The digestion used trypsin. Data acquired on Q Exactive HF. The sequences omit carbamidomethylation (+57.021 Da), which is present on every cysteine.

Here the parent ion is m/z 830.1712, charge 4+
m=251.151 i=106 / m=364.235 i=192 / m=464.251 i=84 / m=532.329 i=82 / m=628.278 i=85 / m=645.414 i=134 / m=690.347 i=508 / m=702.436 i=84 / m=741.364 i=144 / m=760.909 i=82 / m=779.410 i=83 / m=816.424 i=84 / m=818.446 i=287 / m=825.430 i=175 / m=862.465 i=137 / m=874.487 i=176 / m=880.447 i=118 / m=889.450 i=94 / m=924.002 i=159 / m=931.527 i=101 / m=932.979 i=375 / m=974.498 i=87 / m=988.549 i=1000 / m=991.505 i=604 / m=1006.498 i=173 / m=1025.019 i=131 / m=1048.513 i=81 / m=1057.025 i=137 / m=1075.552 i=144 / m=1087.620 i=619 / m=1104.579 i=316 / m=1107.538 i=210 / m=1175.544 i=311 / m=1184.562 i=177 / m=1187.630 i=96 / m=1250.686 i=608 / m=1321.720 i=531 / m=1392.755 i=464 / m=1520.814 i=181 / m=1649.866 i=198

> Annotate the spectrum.
464.25 y4 | 690.35 y6 | 818.45 y7 | 931.53 y8 | 988.55 y9 | 1087.62 y10 | 1250.69 y11 | 1321.72 y12 | 1392.76 y13 | 1520.81 y14 | 760.91 y14++ | 1649.87 y15 | 825.43 y15++ | 889.45 y16++ | 932.98 y17++ | 1006.50 y18++ | 1057.03 y19++ | 1107.54 y20++ | 251.15 b2 | 364.24 b3 | 532.33 b5 | 645.41 b6 | 702.44 b7 | 862.47 b8 | 991.51 b9 | 1104.58 b10 | 816.42 y15-H2O++ | 880.45 y16-H2O++ | 974.50 y18-CH4SO++ | 1025.02 y19-CH4SO++ | 1048.51 y19-NH3++ | 1075.55 y20-CH4SO++ | 1187.63 b11-H2O | 628.28 internal PALGCE

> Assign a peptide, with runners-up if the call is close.
LHLPALGCELTTM[Oxidation]SQEQAAYVGIKPEGPYK - 0.99

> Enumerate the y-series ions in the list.
y4, y6, y7, y8, y9, y10, y11, y12, y13, y14, y15, y16, y17, y18, y19 and y20.